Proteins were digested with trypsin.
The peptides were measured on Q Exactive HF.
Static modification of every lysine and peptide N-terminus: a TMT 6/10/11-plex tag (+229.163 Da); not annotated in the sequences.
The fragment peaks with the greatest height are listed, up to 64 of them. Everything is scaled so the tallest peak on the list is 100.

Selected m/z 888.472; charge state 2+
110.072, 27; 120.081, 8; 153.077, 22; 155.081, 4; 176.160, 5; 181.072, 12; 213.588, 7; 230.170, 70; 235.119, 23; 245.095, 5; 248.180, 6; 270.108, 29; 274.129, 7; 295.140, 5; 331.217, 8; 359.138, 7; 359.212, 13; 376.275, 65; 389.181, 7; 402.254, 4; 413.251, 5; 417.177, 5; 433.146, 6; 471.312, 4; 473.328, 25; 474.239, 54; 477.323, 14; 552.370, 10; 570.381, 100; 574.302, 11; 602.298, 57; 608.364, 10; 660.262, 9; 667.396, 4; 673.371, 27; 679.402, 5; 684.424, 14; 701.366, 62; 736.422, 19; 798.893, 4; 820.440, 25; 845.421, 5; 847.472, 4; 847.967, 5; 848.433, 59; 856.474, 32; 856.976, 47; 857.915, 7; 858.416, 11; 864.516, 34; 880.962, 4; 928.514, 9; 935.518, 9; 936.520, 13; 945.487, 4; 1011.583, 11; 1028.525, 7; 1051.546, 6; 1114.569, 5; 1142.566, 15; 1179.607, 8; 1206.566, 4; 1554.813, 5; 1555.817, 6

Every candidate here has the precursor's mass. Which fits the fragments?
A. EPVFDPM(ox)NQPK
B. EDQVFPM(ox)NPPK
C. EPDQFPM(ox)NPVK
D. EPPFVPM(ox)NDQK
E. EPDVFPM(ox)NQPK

Candidate B: EDQVFPM(ox)NPPK. The matched b and y ions number 3 for A, 12 for B, 2 for C, 2 for D and 3 for E.

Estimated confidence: 99%
Annotated peaks:
570.381 → y3+
230.170 → tag ion
376.275 → y1+
701.366 → b4+
848.433 → b5+
602.298 → b3+
474.239 → b2+
856.976 → p-CH4SO++ 13C
864.516 → y6-CH4SO+
856.474 → p-CH4SO++
673.371 → a4+
473.328 → y2+
820.440 → a5+
1142.566 → b8-CH4SO+
684.424 → y4+
359.212 → b1+
574.302 → a3+
1011.583 → y7-CH4SO+
552.370 → y3-H2O+
928.514 → y6+
120.081 → immonium F
331.217 → a1+
359.138 → internal-PM(ox)N
1028.525 → b7-CH4SO+
245.095 → internal-PM(ox)
1206.566 → b8+
667.396 → y4-NH3+
945.487 → b6+